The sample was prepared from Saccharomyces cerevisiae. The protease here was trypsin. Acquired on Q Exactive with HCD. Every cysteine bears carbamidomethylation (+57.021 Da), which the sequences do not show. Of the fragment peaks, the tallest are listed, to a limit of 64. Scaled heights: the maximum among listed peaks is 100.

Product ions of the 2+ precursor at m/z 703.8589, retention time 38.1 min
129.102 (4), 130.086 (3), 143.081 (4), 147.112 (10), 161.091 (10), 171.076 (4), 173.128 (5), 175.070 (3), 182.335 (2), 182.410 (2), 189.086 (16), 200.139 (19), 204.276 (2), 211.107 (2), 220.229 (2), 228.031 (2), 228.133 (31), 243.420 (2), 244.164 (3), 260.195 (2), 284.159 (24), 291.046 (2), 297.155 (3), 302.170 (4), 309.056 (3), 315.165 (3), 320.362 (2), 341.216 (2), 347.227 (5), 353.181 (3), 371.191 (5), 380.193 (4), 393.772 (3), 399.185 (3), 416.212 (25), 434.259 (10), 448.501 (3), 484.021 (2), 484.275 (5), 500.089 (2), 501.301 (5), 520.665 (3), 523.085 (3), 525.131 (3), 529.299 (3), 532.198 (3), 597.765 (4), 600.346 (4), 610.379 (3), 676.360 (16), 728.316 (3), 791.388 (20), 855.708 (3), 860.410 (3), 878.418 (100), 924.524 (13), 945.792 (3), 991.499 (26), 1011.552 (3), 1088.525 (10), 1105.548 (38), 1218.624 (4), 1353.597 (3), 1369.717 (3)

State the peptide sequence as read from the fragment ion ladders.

For the precursor at m/z 703.8589 in charge state 2+, the neutral mass is 1405.703 Da.

Here is the y series, read from the C-terminus and starting from water plus a proton (19.018):
y1 147.112: +128.094 = K
y2 260.195: +113.083 = L/I
y3 347.227: +87.032 = S
y4 434.259: +87.032 = S
y6 676.360: +242.101 = possibly N + Q (order not shown)
y7 791.388: +115.028 = D
y8 878.418: +87.030 = S
y9 991.499: +113.081 = L/I
y10 1105.548: +114.049 = N
y11 1218.624: +113.076 = L/I
From the last y ion to the intact peptide (MH+): 188.09 = possibly S + T (order not shown)

b series, N-terminal end first, starting from the mass of a proton (1.007):
b2 189.086: +188.079 = possibly G + M, or S + T (order not shown)
b3 302.170: +113.084 = L/I
b4 416.212: +114.042 = N
b5 529.299: +113.087 = L/I

Reading, N- to C-terminus: [188.079 Da]LNLSD[242.101 Da]SSLK (unresolved stretches are given as masses). Mass does not tell L from I, so L stands for either.

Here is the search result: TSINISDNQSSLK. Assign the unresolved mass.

TS accounts for the 188.079 gap (calc. 188.080).
NQ accounts for the 242.101 gap (calc. 242.102).
Peptide mass: 1405.705 Da (calculated).

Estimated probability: 0.99
Ions assigned: y(1)-H2O 129.10, y(1)-NH3 130.09, y(1) 147.11, a(2) 161.09, b(2)-H2O 171.08, internal SS 175.07, b(2) 189.09, internal IN-CO 200.14, internal IN 228.13, y(2) 260.20, b(3)-H2O 284.16, internal SIN-H2O 297.16, b(3) 302.17, internal SIN 315.17, internal INI 341.22, y(3) 347.23, b(4)-NH3 399.19, b(4) 416.21, y(4) 434.26, a(5) 501.30, b(5) 529.30, y(6) 676.36, y(7) 791.39, y(8)-H2O 860.41, y(8) 878.42, y(9) 991.50, y(10)-NH3 1088.53, y(10) 1105.55, y(11) 1218.62